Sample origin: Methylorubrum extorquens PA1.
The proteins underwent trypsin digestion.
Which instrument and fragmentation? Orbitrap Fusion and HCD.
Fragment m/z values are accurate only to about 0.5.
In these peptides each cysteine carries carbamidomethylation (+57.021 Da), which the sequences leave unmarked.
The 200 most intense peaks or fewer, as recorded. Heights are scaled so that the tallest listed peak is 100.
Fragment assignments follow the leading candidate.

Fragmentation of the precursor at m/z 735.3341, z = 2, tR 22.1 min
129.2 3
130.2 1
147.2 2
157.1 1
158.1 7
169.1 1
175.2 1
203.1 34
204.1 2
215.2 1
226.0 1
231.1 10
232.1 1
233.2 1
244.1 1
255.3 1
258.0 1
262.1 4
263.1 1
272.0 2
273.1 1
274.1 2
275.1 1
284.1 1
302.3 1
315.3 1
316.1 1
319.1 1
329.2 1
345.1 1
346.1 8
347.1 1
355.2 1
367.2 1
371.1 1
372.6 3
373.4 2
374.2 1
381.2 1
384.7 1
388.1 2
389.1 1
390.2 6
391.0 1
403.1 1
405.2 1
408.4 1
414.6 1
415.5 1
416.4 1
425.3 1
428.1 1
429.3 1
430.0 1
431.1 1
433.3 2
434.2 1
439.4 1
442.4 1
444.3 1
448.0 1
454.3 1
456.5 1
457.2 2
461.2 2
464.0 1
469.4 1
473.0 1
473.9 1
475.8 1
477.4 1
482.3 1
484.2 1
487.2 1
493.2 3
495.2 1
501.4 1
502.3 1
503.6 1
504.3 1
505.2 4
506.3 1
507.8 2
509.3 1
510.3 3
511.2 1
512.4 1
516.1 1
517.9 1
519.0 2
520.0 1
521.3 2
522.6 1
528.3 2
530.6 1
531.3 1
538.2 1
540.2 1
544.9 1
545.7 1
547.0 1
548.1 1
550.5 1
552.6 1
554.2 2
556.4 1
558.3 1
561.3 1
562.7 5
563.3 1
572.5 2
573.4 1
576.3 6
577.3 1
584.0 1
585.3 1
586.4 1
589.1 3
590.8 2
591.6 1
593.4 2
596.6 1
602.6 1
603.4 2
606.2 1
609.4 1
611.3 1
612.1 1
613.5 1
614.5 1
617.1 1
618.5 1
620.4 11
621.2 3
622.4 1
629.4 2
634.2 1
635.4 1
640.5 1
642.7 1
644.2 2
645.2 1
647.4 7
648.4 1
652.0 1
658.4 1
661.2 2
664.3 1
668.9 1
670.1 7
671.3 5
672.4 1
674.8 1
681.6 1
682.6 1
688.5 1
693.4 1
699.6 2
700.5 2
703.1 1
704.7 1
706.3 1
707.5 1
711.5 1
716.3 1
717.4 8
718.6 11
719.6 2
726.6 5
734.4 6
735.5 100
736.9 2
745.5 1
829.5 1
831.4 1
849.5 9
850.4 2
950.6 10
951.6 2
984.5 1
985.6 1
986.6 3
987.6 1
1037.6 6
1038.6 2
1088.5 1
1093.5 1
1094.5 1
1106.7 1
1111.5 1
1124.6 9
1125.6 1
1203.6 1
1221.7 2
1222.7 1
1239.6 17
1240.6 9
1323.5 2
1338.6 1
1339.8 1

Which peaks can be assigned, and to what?
147.2 y1, 262.1 y2, 390.2 y3, 505.2 y4, 576.3 y5, 647.4 y6, 718.6 y7, 849.5 y8, 950.6 y9, 1037.6 y10, 1124.6 y11, 562.7 y11^2, 1239.6 y12, 620.4 y12^2, 1338.6 y13, 670.1 y13^2, 231.1 b2, 346.1 b3, 433.3 b4, 1323.5 b13, 129.2 y1-H2O, 510.3 y10-H2O^2, 502.3 b5-H2O, 603.4 b6-H2O, 203.1 a2, 405.2 a4, 726.6 p-H2O^2, 506.3 y4+i, 577.3 y5+i, 648.4 y6+i, 719.6 y7+i, 850.4 y8+i, 951.6 y9+i, 1038.6 y10+i, 1125.6 y11+i, 1240.6 y12+i, 1339.8 y13+i

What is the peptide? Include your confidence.
MVDSSTMAAADKDK
Match confidence: secure